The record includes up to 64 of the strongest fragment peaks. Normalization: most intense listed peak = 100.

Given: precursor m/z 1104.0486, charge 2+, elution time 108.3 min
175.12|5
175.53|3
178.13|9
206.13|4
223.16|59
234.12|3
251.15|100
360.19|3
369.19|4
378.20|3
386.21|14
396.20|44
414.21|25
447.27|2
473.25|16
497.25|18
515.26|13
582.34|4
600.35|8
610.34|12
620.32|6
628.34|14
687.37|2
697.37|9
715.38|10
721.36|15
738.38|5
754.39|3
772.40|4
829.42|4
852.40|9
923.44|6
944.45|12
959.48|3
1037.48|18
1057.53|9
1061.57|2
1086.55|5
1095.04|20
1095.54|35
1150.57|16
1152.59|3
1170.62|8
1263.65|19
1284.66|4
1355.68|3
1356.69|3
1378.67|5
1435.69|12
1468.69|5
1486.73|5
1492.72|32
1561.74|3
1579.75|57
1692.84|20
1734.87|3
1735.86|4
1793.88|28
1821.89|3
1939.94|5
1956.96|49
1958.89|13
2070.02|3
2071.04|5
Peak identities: 175.12 = y1; 223.16 = a2; 251.15 = b2; 360.19 = internal LYT-H2O; 369.19 = y3-NH3; 378.20 = internal LYT; 386.21 = y3; 396.20 = b3-H2O; 414.21 = b3; 473.25 = y4; 497.25 = b4-H2O; 515.26 = b4; 600.35 = a5; 610.34 = b5-H2O; 620.32 = y5; 628.34 = b5; 697.37 = b6-H2O; 715.38 = b6; 721.36 = y6; 754.39 = b7-H2O; 772.40 = b7; 829.42 = b8; 852.40 = y7; 923.44 = y8; 944.45 = b9; 1037.48 = y9; 1057.53 = b10; 1095.04 = precursor-H2O++; 1095.54 = precursor-NH3++; 1150.57 = y10; 1170.62 = b11; 1263.65 = y11; 1284.66 = b12; 1355.68 = b13; 1356.69 = b13 isotope; 1378.67 = y12; 1435.69 = y13; 1486.73 = b14; 1492.72 = y14; 1561.74 = y15-H2O; 1579.75 = y15; 1692.84 = y16; 1793.88 = y17; 1821.89 = b17; 1939.94 = y18-NH3; 1956.96 = y18; 2070.02 = y19
Possible sequences:
#1 HLYTLSGGDIINAMTFSPNR - 99%
Modifications: none
Molecular formula: C97H151N27O30S
Calculated monoisotopic mass: 2206.0841 Da
Bonds covered: 18 of 19
Order taken from the database: P18-N19

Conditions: Taxon: Nematostella vectensis. The digesting enzyme was trypsin. The measurements used Q Exactive as the mass spectrometer and HCD for fragmentation.